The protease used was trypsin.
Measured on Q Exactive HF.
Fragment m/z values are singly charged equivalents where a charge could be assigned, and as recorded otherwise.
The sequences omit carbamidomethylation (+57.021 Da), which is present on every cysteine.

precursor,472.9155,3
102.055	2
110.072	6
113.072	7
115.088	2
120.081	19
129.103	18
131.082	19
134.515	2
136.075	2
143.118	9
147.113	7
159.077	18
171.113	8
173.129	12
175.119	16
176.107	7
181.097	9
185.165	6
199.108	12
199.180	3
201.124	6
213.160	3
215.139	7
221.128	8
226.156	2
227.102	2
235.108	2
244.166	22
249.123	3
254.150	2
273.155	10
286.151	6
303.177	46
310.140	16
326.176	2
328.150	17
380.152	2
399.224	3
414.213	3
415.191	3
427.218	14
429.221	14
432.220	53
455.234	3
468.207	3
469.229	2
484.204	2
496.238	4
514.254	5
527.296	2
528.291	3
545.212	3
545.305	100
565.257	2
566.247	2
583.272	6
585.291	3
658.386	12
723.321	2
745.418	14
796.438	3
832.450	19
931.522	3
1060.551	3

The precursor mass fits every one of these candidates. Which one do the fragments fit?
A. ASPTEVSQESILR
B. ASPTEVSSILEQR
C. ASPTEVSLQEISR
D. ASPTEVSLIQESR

Final answer: B, ASPTEVSSILEQR. Matched b and y fragment ions: 7 for A, 12 for B, 7 for C and 7 for D.

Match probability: 99%
Ions assigned: 102.055 is immonium E, 131.082 is a2, 159.077 is b2, 171.113 is int PT-CO, 173.129 is int SI-CO, 175.119 is y1, 181.097 is int PT-H2O, 199.108 is int PT, 201.124 is int SI, 273.155 is y4²⁺, 286.151 is y2-NH3, 303.177 is y2, 310.140 is int PTE-H2O, 328.150 is int PTE, 414.213 is y3-H2O, 415.191 is y3-NH3, 427.218 is int PTEV, 432.220 is y3, 468.207 is b5-H2O, 514.254 is int PTEVS, 527.296 is y4-H2O, 545.305 is y4, 585.291 is b6, 658.386 is y5, 745.418 is y6, 832.450 is y7, 931.522 is y8, 1060.551 is y9